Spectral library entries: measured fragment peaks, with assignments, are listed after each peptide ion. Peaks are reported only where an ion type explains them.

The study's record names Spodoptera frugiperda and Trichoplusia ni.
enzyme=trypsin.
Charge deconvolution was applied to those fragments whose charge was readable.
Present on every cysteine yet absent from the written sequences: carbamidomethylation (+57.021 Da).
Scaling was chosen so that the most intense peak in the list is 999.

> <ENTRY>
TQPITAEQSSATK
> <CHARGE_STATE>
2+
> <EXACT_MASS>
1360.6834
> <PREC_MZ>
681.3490
         No.  Product m/z      rel_int   Annotation
           1     1132.584          914          y11
           2     1114.573          196      y11-H2O
           3     1035.533          160          y10
           4      922.447          861           y9
           5      904.434           91       y9-H2O
           6      821.399          254           y8
           7      750.362          182           y7
           8      732.352           38       y7-H2O
           9      621.321          172           y6
          10      604.297           70       y6-NH3
          11      603.309           30       y6-H2O
          12      512.273           84 PITAE internal
          13      493.262          173           y5
          14      430.193           43 TAEQ internal
          15      406.230           95           y4
          16      383.229           62 PITA internal
          17      329.146           34 AEQ internal
          18      327.166           36           b3
          19      319.198           56           y3
          20      312.192          169 PIT internal
          21      302.134           43 TAE internal
          22      294.181           77 PIT-H2O internal
          23      258.110           53  EQ internal
          24      248.161           78           y2
          25      230.114          846           b2
          26      216.098           30  QS internal
          27      215.139           45  IT internal
          28      213.087           50       b2-NH3
          29      212.103          125       b2-H2O
          30      211.144          336  PI internal
          31      202.118           91           a2
          32      183.149          999 PI-CO internal
          33      173.092           45  TA internal
          34      147.113          139           y1
          35      130.086           72       y1-NH3
          36      129.102          348       y1-H2O
//
P(correct): 0.99

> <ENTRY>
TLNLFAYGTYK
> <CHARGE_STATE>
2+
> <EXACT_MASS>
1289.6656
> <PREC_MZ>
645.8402
         No.  Product m/z      rel_int   Annotation
           1     1076.541          116           y9
           2     1059.515           31       y9-NH3
           3      962.497           63           y8
           4      849.413          209           y7
           5      831.403           22       y7-H2O
           6      702.345          173           y6
           7      684.333           16       y6-H2O
           8      631.308          166           y5
           9      613.297           21       y5-H2O
          10      468.246          144           y4
          11      450.236           51       y4-H2O
          12      446.240           31 NLFA internal
          13      442.266           12           b4
          14      439.198           21 FAYG internal
          15      411.224           59           y3
          16      382.176           13 FAY internal
          17      332.196           13 LFA internal
          18      329.182          150           b3
          19      322.139           34 YGT internal
          20      310.175          125           y2
          21      304.129           42 YGT-H2O internal
          22      292.166           22       y2-H2O
          23      261.159           23  LF internal
          24      235.107           20  AY internal
          25      233.164           15 LF-CO internal
          26      228.134          112  LN internal
          27      219.113           19  FA internal
          28      215.139          246           b2
          29      207.113           22 AY-CO internal
          30      200.139          182 LN-CO internal
          31      197.128           11       b2-H2O
          32      187.144          999           a2
          33      147.113           90           y1
          34      136.076          241       imm. Y
          35      130.086           39       y1-NH3
          36      129.102           71       y1-H2O
          37      120.081          104       imm. F
//
P(correct): 0.99

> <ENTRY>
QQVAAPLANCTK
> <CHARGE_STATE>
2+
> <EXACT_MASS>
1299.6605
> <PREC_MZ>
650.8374
         No.  Product m/z      rel_int   Annotation
           1     1044.547          166          y10
           2      945.484          251           y9
           3      874.447          279           y8
           4      803.408          999           y7
           5      786.380          180       y7-NH3
           6      706.354           97           y6
           7      593.271          278           y5
           8      522.234          172           y4
           9      410.203          247       b4-NH3
          10      409.222          116       b4-H2O
          11      408.191          161           y3
          12      396.225           80 PLAN internal
          13      339.166          713       b3-NH3
          14      338.181          141       b3-H2O
          15      282.179          100 APL internal
          16      257.125          209           b2
          17      248.161           71           y2
          18      240.098          409       b2-NH3
          19      239.114          399       b2-H2O
          20      171.113           92  VA internal
          21      147.113          423           y1
          22      130.086          294       y1-NH3
          23      129.102          459       y1-H2O
//
P(correct): 0.99

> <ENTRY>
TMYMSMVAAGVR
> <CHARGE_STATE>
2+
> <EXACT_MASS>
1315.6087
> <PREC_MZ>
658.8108
         No.  Product m/z      rel_int   Annotation
           1     1084.527          830          y10
           2      921.464          663           y9
           3      903.460           80       y9-H2O
           4      790.424          999           y8
           5      703.392          280           y7
           6      572.353          290           y6
           7      473.284          281           y5
           8      456.257           53       y5-NH3
           9      402.247          111           y4
          10      396.159          199           b3
          11      385.217           53       y4-NH3
          12      382.144           67 YMS internal
          13      364.131           50 YMS-H2O internal
          14      331.209           62           y3
          15      295.111          122  MY internal
          16      267.116          297 MY-CO internal
          17      233.095          703           b2
          18      228.135           60 AGV internal
          19      219.081           61  MS internal
          20      205.101          923           a2
          21      175.119          645           y1
          22      158.093           89       y1-NH3
          23      157.097          926  GV internal
          24      136.076          798       imm. Y
          25      129.102          299 GV-CO internal
          26      129.066           75  AG internal
//
P(correct): 0.99

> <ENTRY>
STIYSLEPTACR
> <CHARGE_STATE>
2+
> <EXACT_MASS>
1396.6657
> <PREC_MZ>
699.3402
         No.  Product m/z      rel_int   Annotation
           1     1209.593           58          y10
           2     1096.509          546           y9
           3     1079.491           31       y9-NH3
           4     1078.504           29       y9-H2O
           5      933.445          616           y8
           6      846.413          270           y7
           7      733.329          311           y6
           8      715.318           48       y6-H2O
           9      604.287          999           y5
          10      587.262          135       y5-NH3
          11      493.233           31 YSLE internal
          12      406.188           31           y3
          13      364.187           42 IYS internal
          14      346.177          113 IYS-H2O internal
          15      335.147           49           y2
          16      318.119           43       y2-NH3
          17      302.171           78           b3
          18      284.160          476       b3-H2O
          19      277.155           60  IY internal
          20      251.103           78  YS internal
          21      249.160          114 IY-CO internal
          22      243.134           37  LE internal
          23      223.108           59 YS-CO internal
          24      215.139           47  TI internal
          25      201.123           49  SL internal
          26      189.087          160           b2
          27      187.144           39 TI-CO internal
          28      175.119          145           y1
          29      173.129           38 SL-CO internal
          30      171.076          112       b2-H2O
          31      161.092           67           a2
          32      158.092           88       y1-NH3
          33      136.076          258       imm. Y
//
P(correct): 0.99